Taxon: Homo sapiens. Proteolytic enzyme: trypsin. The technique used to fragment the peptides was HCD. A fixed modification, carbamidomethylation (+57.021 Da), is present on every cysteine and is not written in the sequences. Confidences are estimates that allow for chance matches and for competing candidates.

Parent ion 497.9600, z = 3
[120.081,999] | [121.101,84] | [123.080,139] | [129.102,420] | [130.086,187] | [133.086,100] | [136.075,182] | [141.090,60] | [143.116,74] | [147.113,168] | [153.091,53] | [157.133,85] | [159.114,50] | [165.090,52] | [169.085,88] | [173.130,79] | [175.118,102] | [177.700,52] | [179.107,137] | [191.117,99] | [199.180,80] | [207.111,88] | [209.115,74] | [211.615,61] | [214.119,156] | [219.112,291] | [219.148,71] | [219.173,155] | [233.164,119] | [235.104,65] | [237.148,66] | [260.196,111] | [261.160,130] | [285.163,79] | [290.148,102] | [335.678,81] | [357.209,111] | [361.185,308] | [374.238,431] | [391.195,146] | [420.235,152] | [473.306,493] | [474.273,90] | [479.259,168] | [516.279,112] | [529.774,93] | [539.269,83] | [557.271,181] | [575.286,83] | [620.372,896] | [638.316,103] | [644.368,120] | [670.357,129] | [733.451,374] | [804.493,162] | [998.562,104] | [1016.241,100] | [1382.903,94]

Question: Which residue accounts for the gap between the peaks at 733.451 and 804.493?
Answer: Subtraction gives 71.042, which matches the residue mass of alanine (A) (71.037).

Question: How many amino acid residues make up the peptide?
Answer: Length: 14 residues.

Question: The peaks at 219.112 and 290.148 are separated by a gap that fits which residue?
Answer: The spacing of 71.036 matches alanine (A), whose residue mass is 71.037.

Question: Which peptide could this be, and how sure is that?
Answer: FAATPSLALFVNLK
Assignment confidence: 90%

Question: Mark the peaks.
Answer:
m/z 120.081: imm F
m/z 129.102: y1-18
m/z 130.086: y1-17
m/z 147.113: y1
m/z 191.117: a2
m/z 214.119: internal-VN
m/z 219.112: b2
m/z 233.164: internal-LF-28
m/z 260.196: y2
m/z 261.160: internal-LF
m/z 290.148: b3
m/z 357.209: y3-17
m/z 361.185: internal-FVN
m/z 374.238: y3
m/z 391.195: b4
m/z 473.306: y4
m/z 557.271: b6-18
m/z 575.286: b6
m/z 620.372: y5
m/z 670.357: b7-18
m/z 733.451: y6
m/z 804.493: y7

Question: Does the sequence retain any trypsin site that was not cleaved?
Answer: Missed cleavages: none.